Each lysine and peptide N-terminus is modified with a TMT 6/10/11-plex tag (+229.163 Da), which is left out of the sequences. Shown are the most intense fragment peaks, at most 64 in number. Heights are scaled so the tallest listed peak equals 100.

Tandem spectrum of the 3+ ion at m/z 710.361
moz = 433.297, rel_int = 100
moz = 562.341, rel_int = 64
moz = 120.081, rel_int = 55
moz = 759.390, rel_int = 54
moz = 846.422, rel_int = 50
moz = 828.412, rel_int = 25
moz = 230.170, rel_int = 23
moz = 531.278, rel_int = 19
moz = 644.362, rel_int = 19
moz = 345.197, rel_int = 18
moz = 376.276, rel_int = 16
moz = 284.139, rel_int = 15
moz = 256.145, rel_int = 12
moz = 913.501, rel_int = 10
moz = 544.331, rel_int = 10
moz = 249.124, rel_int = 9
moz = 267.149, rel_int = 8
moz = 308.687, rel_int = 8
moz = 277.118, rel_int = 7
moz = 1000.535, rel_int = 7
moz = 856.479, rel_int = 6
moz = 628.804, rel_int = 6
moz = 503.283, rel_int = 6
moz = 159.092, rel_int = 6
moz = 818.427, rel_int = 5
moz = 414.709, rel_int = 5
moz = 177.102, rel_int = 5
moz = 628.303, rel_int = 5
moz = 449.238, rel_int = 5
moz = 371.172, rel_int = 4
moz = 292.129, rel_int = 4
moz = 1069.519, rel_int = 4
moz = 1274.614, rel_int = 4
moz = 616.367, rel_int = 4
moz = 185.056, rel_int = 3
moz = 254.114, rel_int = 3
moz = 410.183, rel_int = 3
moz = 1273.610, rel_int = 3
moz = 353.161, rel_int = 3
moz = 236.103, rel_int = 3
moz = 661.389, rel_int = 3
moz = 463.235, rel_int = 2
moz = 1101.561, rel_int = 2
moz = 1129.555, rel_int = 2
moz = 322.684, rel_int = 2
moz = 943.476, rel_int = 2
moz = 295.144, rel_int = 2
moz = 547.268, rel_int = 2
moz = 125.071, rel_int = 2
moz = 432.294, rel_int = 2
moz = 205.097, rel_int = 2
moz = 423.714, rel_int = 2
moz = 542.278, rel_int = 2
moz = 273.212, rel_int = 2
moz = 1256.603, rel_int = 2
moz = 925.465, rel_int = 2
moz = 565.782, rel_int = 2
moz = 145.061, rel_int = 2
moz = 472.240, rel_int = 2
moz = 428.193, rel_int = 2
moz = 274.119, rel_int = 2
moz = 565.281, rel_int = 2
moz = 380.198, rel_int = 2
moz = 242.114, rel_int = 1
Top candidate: DWLDSPWSGFFEGK [0.99]
Modifications: only the fixed ones
Elemental formula: C96[13C]8H143N19[15N]2O27
Calculated monoisotopic mass: 2128.0671 Da
Cleavages seen: 12 of 13
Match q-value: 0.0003
Source protein: 2-oxoglutarate dehydrogenase, mitochondrial (Ogdh1, A8JNU6)
Residues: 577-590
Organism: Drosophila melanogaster
Neutral mass: 2128.061 Da
Assigned peaks:
| m/z | ion |
|---|---|
| 376.276 | y1 |
| 433.297 | y2 |
| 562.341 | y3 |
| 856.479 | y5 |
| 913.501 | y6 |
| 1000.535 | y7 |
| 345.197 | b1 |
| 531.278 | b2 |
| 644.362 | b3 |
| 759.390 | b4 |
| 846.422 | b5 |
| 943.476 | b6 |
| 1129.555 | b7 |
| 1273.610 | b9 |
| 544.331 | y3-H2O |
| 828.412 | b5-H2O |
| 925.465 | b6-H2O |
| 503.283 | a2 |
| 616.367 | a3 |
| 818.427 | a5 |
| 1101.561 | a7 |
| 145.061 | int(SG) |
| 177.102 | int(GF-CO) |
| 205.097 | int(GF) |
| 249.124 | int(FE-CO) |
| 256.145 | int(PW-CO) |
| 267.149 | int(FF-CO) |
| 274.119 | int(WS) |
| 277.118 | int(FE) |
| 284.139 | int(PW) |
| 292.129 | int(SGF) |
| 295.144 | int(FF) |
| 353.161 | int(SPW-H2O) |
| 371.172 | int(SPW) |
| 428.193 | int(PWSG) |
| 120.081 | immonium F |
| 159.092 | immonium W |
| 230.170 | tag ion |
| 1274.614 | b9 iso1 |

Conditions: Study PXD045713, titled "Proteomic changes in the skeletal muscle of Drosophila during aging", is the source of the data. Origin (species): Drosophila melanogaster. Conditions of this sample: run type: fraction series; strain: w1118; material: thorax (skeletal muscle), male; mixed conditions: age 1 week and 8 weeks; fraction: 3. Digest: trypsin. The measurements used Orbitrap Fusion as the mass spectrometer and HCD for fragmentation.